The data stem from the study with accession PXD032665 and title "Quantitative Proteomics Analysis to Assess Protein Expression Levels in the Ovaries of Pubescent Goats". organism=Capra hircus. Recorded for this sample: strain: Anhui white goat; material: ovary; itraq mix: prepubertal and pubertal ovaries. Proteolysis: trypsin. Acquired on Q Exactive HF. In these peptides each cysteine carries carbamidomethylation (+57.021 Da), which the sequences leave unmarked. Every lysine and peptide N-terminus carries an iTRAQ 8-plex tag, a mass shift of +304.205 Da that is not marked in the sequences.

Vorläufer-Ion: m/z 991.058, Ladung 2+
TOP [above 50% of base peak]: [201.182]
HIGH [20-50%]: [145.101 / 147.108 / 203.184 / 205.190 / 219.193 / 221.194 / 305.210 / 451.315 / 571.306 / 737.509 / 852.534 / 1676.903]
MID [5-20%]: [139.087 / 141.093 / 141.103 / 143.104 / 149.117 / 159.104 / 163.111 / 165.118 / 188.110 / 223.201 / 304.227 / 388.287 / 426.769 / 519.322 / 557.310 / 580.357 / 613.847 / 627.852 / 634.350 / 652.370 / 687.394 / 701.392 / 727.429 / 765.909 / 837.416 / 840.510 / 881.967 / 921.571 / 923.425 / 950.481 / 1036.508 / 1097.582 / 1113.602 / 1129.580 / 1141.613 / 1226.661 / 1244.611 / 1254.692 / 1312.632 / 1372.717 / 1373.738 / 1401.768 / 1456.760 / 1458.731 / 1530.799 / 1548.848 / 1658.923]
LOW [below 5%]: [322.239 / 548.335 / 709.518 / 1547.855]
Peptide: KN[Deamidated]CELFEK, confident
Mods: deamidation on N2
Elemental formula: C67[13C]21H145N20[15N]3O25S
Intensity explained: 30%
Backbone bonds with an ion: 6 of 7
Order not shown by the fragments: C3-E4
Matched peaks: 852.534 -> b2; 451.315 -> y1; 571.306 -> b4^2; 737.509 -> b1; 305.210 -> cleaved tag; 1141.613 -> b4; 627.852 -> b5^2; 1254.692 -> b5; 1530.799 -> b7; 580.357 -> y2; 727.429 -> y3; 1244.611 -> y7; 1129.580 -> y6; 765.909 -> b7^2; 840.510 -> y4; 1401.768 -> b6; 701.392 -> b6^2; 709.518 -> a1